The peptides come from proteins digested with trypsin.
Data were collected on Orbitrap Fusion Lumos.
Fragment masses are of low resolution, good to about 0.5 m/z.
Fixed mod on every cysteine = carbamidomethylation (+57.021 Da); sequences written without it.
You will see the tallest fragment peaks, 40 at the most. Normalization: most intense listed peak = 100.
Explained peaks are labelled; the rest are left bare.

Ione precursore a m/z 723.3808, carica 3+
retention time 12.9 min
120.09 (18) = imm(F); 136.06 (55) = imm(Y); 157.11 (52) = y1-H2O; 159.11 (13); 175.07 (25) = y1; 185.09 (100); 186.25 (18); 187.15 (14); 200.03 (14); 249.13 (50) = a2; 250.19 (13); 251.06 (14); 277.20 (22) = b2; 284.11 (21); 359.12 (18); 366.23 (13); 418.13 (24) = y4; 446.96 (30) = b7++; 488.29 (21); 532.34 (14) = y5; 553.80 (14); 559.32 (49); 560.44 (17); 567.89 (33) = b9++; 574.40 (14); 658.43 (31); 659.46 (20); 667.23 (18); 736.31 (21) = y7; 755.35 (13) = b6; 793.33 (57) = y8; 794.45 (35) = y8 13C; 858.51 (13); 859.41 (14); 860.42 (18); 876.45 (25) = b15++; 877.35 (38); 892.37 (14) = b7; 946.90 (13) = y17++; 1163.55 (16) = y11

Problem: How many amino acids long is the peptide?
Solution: A total of 19 residues.

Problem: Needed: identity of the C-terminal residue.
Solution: R, that is, arginine.

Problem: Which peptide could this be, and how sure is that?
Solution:
  YLLDHLHLELQGGFNGVSR | 0.99

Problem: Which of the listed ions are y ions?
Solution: y1, y4, y5, y7, y8, y11 and y17.